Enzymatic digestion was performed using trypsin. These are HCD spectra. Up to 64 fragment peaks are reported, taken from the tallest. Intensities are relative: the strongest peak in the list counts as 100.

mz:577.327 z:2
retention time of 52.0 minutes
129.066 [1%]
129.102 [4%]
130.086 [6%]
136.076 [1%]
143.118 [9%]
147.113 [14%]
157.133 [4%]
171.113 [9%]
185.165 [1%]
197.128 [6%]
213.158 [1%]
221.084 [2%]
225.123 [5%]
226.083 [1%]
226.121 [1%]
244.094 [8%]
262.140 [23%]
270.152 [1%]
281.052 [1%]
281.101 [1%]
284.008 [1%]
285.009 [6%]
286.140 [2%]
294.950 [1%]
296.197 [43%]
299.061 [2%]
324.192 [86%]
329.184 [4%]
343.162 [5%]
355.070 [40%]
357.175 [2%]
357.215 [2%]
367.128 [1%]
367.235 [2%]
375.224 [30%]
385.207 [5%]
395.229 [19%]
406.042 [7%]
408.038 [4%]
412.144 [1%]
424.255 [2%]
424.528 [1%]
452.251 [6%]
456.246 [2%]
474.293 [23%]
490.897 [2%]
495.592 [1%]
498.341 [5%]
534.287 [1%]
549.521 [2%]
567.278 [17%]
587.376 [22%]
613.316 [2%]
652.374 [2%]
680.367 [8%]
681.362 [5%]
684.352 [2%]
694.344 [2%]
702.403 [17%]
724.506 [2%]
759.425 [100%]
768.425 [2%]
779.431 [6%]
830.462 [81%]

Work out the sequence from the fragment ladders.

The precursor m/z of 577.327 at charge 2+ translates to a neutral mass of 1152.639 Da.

Stepping through the y ions from the C-terminus, beginning from water plus a proton (19.018):
y1 147.113: +128.095 = K
y2 262.140: +115.027 = D
y3 375.224: +113.084 = L/I
y4 474.293: +99.069 = V
y5 587.376: +113.083 = L/I
y6 702.403: +115.027 = D
y7 759.425: +57.022 = G
y8 830.462: +71.037 = A
Taking the last y ion from MH+ leaves 323.18 = an unread stretch

The b-ion series, read from the N-terminus, with a start of 1.007 (one proton):
b(n) 225.123: +224.116 = an unread stretch
b(n) 324.192: +99.069 = V
b(n) 395.229: +71.037 = A
b(n) 452.251: +57.022 = G
b(n) 567.278: +115.027 = D
b(n) 680.367: +113.089 = L/I
b(n) 779.431: +99.064 = V
Gap between the last b ion and the whole peptide (MH+, less water): 356.21 = an unread stretch

Combined: {224.116}VAGDLVLDK. These steps give only the mass of each gap. L is written for L/I.

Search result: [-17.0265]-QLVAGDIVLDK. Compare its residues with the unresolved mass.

The gap of 224.116 is [-17.0265]-QL, calculated 224.116.
Its calculated mass is 1152.639 Da, and the precursor gives 1152.639.

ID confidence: 99%
Interpreted peaks: 129.066 (internal AG); 129.102 (y1-18); 130.086 (y1-17); 143.118 (internal VA-28); 147.113 (y1); 171.113 (internal VA); 185.165 (internal LV-28); 197.128 (a2); 213.158 (internal LV); 225.123 (b2); 244.094 (internal AGD); 262.140 (y2); 286.140 (internal GDI); 296.197 (a3); 324.192 (b3); 343.162 (internal VAGD); 357.175 (internal AGDI); 357.215 (y3-18); 367.235 (a4); 375.224 (y3); 385.207 (internal GDIV); 395.229 (b4); 424.255 (a5); 452.251 (b5); 474.293 (y4); 567.278 (b6); 587.376 (y5); 680.367 (b7); 702.403 (y6); 759.425 (y7); 779.431 (b8); 830.462 (y8)